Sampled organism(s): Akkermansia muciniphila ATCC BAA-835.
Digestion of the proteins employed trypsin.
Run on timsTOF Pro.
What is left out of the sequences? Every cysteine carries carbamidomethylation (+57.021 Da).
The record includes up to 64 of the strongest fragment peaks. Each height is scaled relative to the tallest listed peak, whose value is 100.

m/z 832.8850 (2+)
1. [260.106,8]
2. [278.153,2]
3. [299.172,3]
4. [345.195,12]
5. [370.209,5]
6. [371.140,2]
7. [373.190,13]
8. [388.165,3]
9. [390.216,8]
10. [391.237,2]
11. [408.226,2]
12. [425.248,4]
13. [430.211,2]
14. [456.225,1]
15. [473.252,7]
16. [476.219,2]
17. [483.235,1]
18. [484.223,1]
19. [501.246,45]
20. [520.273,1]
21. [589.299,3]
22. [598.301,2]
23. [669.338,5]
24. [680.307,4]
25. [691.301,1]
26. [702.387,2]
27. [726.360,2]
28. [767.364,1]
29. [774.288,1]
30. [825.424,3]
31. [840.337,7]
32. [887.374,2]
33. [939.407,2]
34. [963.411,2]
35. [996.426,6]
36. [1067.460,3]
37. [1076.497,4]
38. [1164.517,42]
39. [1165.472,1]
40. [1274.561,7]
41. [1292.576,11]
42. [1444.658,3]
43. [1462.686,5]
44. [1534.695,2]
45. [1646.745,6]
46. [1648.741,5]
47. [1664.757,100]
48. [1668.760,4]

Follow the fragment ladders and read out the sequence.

The precursor ion at m/z 832.8850 carries charge 2+, so its neutral mass is 1663.755 Da.

From a start of water plus a proton (19.018), the y ions read from the C-terminal end:
y2 278.153: +259.135 = perhaps K + M (order unknown)
y3 391.237: +113.084 = L/I
y4 520.273: +129.036 = E
y5 680.307: +160.034 = C(+57.02)
y6 840.337: +160.030 = C(+57.02)
y7 939.407: +99.070 = V
y8 996.426: +57.019 = G
y9 1067.460: +71.034 = A
y10 1164.517: +97.057 = P
y11 1292.576: +128.059 = Q
y13 1462.686: +170.110 = perhaps A + V, or G + L/I (order unknown)
From the last y ion to the whole peptide (MH+): 202.08 = perhaps A + M, or D + S, or T + T (order unknown)

b series read N-terminus first; origin at a proton (1.007):
b? 260.106: +259.099 = perhaps C(+57.02) + V, or M + Q (order unknown)
b? 373.190: +113.084 = L/I
b? 501.246: +128.056 = Q
b? 598.301: +97.055 = P
b? 669.338: +71.037 = A
b? 726.360: +57.022 = G
b? 825.424: +99.064 = V

Joining the ladders at b 260.106 and y 1462.686: 57.02 = G

Combined: <gap 202.08>GLQPAGVCCEL<gap 259.135>. These steps give only the mass of each gap. Read L as L or I.

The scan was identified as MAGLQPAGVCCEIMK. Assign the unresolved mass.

The gap of 202.08 is MA, calculated 202.078.
The gap of 259.135 is MK, calculated 259.135.
The whole peptide comes to 1663.755 Da, against 1663.755 measured.

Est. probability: 0.99
Marked peaks: 1664.757 -> parent; 501.246 -> b5; 1164.517 -> y10; 373.190 -> b4; 345.195 -> a4; 1292.576 -> y11; 260.106 -> b3; 840.337 -> y6; 1274.561 -> y11-H2O; 473.252 -> a5; 996.426 -> y8; 669.338 -> b7; 1462.686 -> y13; 370.209 -> int(AGLQ); 680.307 -> y5; 299.172 -> int(GLQ); 825.424 -> b9; 1444.658 -> y13-H2O; 1067.460 -> y9; 388.165 -> int(AGVC); 391.237 -> y3; 598.301 -> b6; 939.407 -> y7; 278.153 -> y2; 726.360 -> b8; 483.235 -> b5-H2O; 767.364 -> y14++; 484.223 -> b5-NH3; 520.273 -> y4
Likely interfering peptide: M[+15.9949]NTIIIGSQWGDEGK (2+, m/z 832.90): 476.219 -> b4; 589.299 -> b5; 691.301 -> y6; 702.387 -> b6; 963.411 -> y9; 1076.497 -> y10